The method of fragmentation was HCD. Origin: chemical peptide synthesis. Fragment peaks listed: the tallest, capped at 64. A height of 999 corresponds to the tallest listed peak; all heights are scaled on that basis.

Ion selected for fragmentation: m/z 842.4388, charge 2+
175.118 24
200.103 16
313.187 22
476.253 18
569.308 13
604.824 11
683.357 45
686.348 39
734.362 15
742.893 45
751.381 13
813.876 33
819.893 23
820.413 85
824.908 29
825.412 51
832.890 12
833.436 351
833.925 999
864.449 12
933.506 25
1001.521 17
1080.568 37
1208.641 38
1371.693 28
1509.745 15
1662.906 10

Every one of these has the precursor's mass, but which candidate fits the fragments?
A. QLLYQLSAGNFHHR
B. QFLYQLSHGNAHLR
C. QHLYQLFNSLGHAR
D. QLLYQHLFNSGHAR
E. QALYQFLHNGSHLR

Option E. Looking at matched b and y ions, we get 2 for A, 2 for B, 2 for C, 2 for D and 18 for E.

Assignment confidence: 99%
Fragment assignments:
175.118 → y(1)
200.103 → b(2)
313.187 → b(3)
476.253 → b(4)
569.308 → y(5)
604.824 → y(10)(2+)
683.357 → y(6)
686.348 → y(11)(2+)
734.362 → b(6)-NH3
742.893 → y(12)(2+)
751.381 → b(6)
820.413 → y(7)
833.436 → precursor-H2O(2+)
833.925 → precursor-NH3(2+)
864.449 → b(7)
933.506 → y(8)
1001.521 → b(8)
1080.568 → y(9)
1208.641 → y(10)
1371.693 → y(11)
1509.745 → b(13)